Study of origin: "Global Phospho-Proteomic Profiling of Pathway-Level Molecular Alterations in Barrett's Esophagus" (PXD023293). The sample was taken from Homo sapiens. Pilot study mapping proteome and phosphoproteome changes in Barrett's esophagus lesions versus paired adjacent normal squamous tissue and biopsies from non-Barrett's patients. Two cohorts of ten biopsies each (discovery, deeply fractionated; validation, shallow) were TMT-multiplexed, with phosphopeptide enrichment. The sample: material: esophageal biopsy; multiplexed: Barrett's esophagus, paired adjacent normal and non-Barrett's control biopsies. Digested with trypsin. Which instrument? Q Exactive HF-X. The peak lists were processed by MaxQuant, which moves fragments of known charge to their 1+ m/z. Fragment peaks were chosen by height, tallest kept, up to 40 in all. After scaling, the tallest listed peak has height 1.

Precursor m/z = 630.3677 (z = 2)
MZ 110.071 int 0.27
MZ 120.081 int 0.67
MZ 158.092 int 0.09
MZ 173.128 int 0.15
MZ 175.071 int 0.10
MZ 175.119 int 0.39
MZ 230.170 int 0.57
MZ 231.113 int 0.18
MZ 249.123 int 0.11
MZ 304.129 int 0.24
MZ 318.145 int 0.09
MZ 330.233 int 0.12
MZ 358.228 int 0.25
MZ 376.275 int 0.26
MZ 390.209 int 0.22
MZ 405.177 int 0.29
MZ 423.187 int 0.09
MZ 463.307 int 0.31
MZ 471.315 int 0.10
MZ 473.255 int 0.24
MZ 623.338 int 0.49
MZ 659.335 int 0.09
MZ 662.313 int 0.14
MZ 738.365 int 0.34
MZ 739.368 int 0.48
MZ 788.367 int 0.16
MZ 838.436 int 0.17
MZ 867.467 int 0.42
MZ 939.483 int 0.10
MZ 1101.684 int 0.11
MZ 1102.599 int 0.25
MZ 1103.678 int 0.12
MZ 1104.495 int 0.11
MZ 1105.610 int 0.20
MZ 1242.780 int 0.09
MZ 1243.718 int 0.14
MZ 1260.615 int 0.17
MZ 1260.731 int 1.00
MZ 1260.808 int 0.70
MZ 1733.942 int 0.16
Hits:
1) [TMT6plex]-QLAQTGSLGR (90%)
PTMs: a TMT 6/10/11-plex tag on the N-terminus
Mass error: +1.0 ppm
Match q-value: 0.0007
Annotation: y1 at 175.119 | b1 at 358.228 | b2 at 471.315 | y1-NH3 at 158.092 | a1 at 330.233 | tag ion at 230.170